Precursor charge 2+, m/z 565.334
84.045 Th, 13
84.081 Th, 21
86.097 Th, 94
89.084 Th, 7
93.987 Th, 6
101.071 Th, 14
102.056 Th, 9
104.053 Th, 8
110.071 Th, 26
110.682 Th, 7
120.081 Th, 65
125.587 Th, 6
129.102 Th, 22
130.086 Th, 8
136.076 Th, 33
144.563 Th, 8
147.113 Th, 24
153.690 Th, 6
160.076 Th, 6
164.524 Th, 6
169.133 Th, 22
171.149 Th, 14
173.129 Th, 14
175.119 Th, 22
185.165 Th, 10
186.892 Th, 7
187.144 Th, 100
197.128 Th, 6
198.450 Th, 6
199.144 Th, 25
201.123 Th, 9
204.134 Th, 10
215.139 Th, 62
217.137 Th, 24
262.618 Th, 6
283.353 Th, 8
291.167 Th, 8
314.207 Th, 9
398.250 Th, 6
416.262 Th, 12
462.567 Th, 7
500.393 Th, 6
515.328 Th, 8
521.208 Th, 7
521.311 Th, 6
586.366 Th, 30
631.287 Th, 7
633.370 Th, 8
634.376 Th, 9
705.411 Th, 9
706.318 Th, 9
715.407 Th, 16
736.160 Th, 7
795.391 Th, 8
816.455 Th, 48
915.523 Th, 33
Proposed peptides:
1. TLVTEAVIQR: 0.99
Mods: none; Theoretical neutral mass: 1128.6503 Da; Backbone bonds with an ion: 7 of 9; From protein: Tryptophan--tRNA ligase, mitochondrial (wars2, A0A8C4HPG9); Taxon: Dicentrarchus labrax; Observed mass: 1128.653 Da
Fragment ions: 175.119 is y1, 416.262 is y3, 515.328 is y4, 586.366 is y5, 715.407 is y6, 816.455 is y7, 915.523 is y8, 215.139 is b2, 314.207 is b3, 398.250 is y3-H2O, 197.128 is b2-H2O, 187.144 is a2, 173.129 is VT-CO internal, 201.123 is VT internal, 84.045 is immonium E-H2O, 86.097 is immonium L/I, 101.071 is immonium Q, 102.056 is immonium E

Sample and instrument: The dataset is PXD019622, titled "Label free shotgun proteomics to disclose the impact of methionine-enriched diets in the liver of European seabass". Sample: Dicentrarchus labrax. Liver protein extracted in urea/thiourea/CHAPS, 2-D cleanup, SP3 preparation, Trypsin/LysC digestion; nanoLC on 50 cm C18 EASY-Spray column coupled to Q Exactive, positive DDA top-10 HCD; TOP3 precursor-intensity label-free quantification. Experimental condition: material: liver; time: 85 days of feeding. The protease used was trypsin. The instrument in this experiment was Q Exactive.